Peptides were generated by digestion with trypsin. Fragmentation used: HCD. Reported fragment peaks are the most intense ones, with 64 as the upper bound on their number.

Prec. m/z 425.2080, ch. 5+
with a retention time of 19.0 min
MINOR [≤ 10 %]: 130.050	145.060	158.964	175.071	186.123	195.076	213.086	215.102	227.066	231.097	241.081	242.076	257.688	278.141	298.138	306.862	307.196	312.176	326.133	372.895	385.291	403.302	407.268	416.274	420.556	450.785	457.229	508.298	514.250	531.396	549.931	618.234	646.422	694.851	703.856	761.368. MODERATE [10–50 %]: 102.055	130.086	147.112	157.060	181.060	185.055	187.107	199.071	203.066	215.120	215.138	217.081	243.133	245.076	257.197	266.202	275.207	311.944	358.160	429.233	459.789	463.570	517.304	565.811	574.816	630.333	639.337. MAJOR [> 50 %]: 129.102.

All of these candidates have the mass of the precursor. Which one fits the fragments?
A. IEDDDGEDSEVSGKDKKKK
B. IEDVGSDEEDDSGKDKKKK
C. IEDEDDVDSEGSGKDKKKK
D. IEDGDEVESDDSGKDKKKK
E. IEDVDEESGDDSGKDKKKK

B, sequence IEDVGSDEEDDSGKDKKKK. Matched b and y ions: 11 for A, 18 for B, 11 for C, 13 for D and 14 for E.

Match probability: 0.99
Marked peaks: imm E 102.055, y1-H2O 129.102, y1-NH3 130.086, y1 147.112, a2 215.138, b2 243.133, y2-H2O 257.197, y4-NH3++ 257.688, y4++ 266.202, y2 275.207, y8+++ 306.862, y8+++ isotope 307.196, b3 358.160, y3-H2O 385.291, y3 403.302, y7-H2O++ 407.268, y7++ 416.274, a4 429.233, y8-H2O++ 450.785, b4 457.229, y8++ 459.789, y9-H2O++ 508.298, b5 514.250, y9++ 517.304, y4 531.396, y10-H2O++ 565.811, y10++ 574.816, y11-H2O++ 630.333, y11++ 639.337, y5 646.422, y12-H2O++ 694.851, y12++ 703.856, y13++ 761.368